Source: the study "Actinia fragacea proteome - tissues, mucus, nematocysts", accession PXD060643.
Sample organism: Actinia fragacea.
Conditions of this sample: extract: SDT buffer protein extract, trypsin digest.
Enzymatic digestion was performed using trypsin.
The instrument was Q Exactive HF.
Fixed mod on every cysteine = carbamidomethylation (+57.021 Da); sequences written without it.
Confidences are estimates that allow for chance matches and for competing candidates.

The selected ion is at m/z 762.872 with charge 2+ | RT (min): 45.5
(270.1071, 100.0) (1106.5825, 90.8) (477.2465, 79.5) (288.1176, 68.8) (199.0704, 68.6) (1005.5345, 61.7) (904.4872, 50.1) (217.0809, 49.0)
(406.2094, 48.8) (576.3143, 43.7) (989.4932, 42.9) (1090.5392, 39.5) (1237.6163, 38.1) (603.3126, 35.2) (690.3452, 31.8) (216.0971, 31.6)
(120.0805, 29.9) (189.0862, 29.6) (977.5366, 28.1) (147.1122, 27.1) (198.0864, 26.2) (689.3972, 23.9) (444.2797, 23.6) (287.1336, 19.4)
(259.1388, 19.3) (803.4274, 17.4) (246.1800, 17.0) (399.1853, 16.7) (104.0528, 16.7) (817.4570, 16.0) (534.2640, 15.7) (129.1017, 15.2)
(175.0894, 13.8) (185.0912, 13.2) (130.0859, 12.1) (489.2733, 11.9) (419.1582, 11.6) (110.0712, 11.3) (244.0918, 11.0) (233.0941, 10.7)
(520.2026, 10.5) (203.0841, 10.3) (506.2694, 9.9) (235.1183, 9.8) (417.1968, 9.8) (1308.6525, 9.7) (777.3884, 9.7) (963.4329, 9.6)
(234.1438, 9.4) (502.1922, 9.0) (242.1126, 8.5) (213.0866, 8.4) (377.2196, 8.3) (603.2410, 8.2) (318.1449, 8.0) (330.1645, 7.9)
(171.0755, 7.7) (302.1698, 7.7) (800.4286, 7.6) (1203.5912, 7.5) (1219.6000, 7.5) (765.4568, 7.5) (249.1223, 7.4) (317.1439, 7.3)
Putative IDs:
* DTAMTTSQLVACVK, 99%
Calculated mass: 1523.7324 Da
Share of listed intensity explained: 67%
Cleavages seen: 12 of 13
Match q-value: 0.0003
Protein: Talin-2-like (LOC116304195, A0A6P8IU60)
Location: 730-743
Precursor neutral mass: 1523.729 Da
Residues the ladder does not order: D1-T2
Peak assignments:
* 270.1071 = b3-H2O
* 1106.5825 = y10
* 477.2465 = y4
* 288.1176 = b3
* 199.0704 = b2-H2O
* 1005.5345 = y9
* 904.4872 = y8
* 217.0809 = b2
* 406.2094 = y3
* 576.3143 = y5
* 1237.6163 = y11
* 216.0971 = SQ internal
* 189.0862 = a2
* 147.1122 = y1
* 198.0864 = SQ-H2O internal
* 689.3972 = y6
* 246.1800 = y2
* 104.0528 = immonium M
* 817.4570 = y7
* 129.1017 = y1-H2O
* 175.0894 = AM-CO internal
* 130.0859 = y1-NH3
* 419.1582 = b4
* 233.0941 = MT internal
* 520.2026 = b5
* 203.0841 = AM internal
* 1308.6525 = y12
* 502.1922 = b5-H2O
* 603.2410 = b6-H2O
* 800.4286 = y7-NH3
* 1219.6000 = y11-H2O
* 317.1439 = TSQ internal